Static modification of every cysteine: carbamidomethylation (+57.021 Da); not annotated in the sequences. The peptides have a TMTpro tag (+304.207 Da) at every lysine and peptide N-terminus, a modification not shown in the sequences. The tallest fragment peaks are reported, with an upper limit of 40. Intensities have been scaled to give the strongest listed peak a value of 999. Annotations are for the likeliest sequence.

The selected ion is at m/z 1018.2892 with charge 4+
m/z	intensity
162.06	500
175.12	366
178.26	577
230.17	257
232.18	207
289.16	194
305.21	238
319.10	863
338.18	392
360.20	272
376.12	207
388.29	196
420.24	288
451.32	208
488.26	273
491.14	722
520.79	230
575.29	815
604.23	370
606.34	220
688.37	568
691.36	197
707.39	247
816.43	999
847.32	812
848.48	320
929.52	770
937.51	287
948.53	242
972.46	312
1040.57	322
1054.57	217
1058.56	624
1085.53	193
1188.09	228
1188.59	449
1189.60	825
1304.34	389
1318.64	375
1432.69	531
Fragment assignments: 175.12 (y1), 338.18 (y2), 972.46 (y7), 937.51 (y13++), 1188.09 (y17++), 420.24 (b1), 606.34 (b3), 707.39 (b4), 948.53 (b6), 848.48 (b9++), 305.21 (whole tag), 1188.59 (y17++ isotope)
Hits:
#1 DSVTLQWEKPECDGGKEILGYWVEYR: 0.90
Modifications: only the fixed ones | Molecular formula: C166[13C]21H284N38[15N]6O54S | Matched intensity: 22% | Backbone bonds with an ion: 9 of 25 | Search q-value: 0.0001 | Protein: Titin (Ttn, A2ASS6) | Taxon: Mus musculus | Neutral mass: 4069.128 Da | Order not fixed by the main ion series: S2-V3, L5-Q6, W7-K9, P10-D13, G14-L19, G20-E24

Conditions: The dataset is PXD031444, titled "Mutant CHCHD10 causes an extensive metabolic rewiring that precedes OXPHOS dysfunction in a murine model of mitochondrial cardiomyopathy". The sample analysed here came from Mus musculus. The sample was digested using trypsin. Mass spectrometer: Orbitrap Fusion Lumos. Fragmentation method: HCD.